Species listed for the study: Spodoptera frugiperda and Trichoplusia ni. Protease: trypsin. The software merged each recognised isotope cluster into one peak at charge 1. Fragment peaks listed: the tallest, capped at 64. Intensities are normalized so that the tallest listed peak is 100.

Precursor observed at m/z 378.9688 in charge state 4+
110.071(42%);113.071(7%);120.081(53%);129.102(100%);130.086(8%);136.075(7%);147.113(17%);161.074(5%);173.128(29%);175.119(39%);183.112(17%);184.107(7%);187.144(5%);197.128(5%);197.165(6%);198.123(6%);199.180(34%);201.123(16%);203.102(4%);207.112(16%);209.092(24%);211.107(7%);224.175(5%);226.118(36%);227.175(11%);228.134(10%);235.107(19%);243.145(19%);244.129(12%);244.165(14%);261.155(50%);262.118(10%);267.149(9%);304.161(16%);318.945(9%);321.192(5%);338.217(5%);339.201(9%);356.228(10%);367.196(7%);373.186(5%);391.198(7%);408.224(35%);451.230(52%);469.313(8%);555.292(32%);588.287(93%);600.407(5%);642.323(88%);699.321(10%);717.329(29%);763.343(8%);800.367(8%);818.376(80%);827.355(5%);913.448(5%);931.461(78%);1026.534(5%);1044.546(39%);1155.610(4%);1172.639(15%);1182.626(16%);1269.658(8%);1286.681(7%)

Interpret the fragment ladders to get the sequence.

Precursor m/z 378.9688, charge 4+, neutral mass 1511.846 Da.

y ladder (C-terminus first), start = water + proton (19.018):
y1 175.119: +156.101 = R
y2 304.161: +129.042 = E
y3 451.230: +147.069 = F
y4 588.287: +137.057 = H
y5 717.329: +129.042 = E
y6 818.376: +101.047 = T
y7 931.461: +113.085 = L/I
y8 1044.546: +113.085 = L/I
y9 1172.639: +128.093 = K
y10 1286.681: +114.042 = N
Gap between the last y ion and the whole peptide (MH+): 226.17 = maybe L/I + L/I

b series, read from the N-terminus, beginning at a proton (1.007):
b2 227.175: +226.168 = maybe L/I + L/I
b4 469.313: +242.138 = perhaps E + L/I, or K + N (order unknown)

Partial sequence: {226.168}NKLLTEHFER. L = Leu or Ile.

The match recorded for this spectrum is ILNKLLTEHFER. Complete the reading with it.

- IL: calculated 226.168, observed 226.168
Calculated mass 1511.846 Da; observed 1511.846 Da.

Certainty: 99%
Interpreted peaks: imm(H) (110.071); imm(F) (120.081); y1 (175.119); a2 (199.180); y3 2+ (226.118); b2 (227.175); LN internal (228.134); NK internal (243.145); y2 (304.161); LNK internal (356.228); y3 (451.230); b4 (469.313); y4 (588.287); y5-H2O (699.321); y5 (717.329); y6-H2O (800.367); y6 (818.376); y7-H2O (913.448); y7 (931.461); y8-H2O (1026.534); y8 (1044.546); y9-NH3 (1155.610); y9 (1172.639); y10-NH3 (1269.658); y10 (1286.681)